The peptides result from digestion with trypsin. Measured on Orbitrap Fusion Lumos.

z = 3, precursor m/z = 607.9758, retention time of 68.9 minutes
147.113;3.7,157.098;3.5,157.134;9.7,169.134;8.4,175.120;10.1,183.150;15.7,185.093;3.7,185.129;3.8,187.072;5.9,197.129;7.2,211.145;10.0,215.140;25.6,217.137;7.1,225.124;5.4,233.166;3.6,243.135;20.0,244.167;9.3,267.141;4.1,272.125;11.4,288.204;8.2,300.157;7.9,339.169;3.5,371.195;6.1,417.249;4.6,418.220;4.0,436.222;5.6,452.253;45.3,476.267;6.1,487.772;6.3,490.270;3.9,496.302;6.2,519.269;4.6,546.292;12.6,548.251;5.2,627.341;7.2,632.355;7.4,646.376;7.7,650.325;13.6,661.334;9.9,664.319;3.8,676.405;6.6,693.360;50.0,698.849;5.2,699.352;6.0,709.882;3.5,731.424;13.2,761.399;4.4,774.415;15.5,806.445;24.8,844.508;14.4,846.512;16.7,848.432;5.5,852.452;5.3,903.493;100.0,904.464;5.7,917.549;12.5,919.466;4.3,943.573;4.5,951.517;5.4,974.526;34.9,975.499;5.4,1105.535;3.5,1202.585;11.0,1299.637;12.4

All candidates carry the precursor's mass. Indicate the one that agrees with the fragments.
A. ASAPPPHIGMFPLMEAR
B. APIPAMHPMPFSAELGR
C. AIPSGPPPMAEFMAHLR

Choice C, AIPSGPPPMAEFMAHLR. Per candidate, the matched b and y ions number 1 for A, 1 for B and 13 for C.

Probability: 0.99
Fragment assignments: y1 175.120; y2 288.204; y4 496.302; y5 627.341; y6 774.415; y9 1105.535; y10 1202.585; y11 1299.637; y11^2 650.325; y12^2 698.849; b2 185.129; b9 848.432; b10 919.466; a2 157.134; y12^2 13C 699.352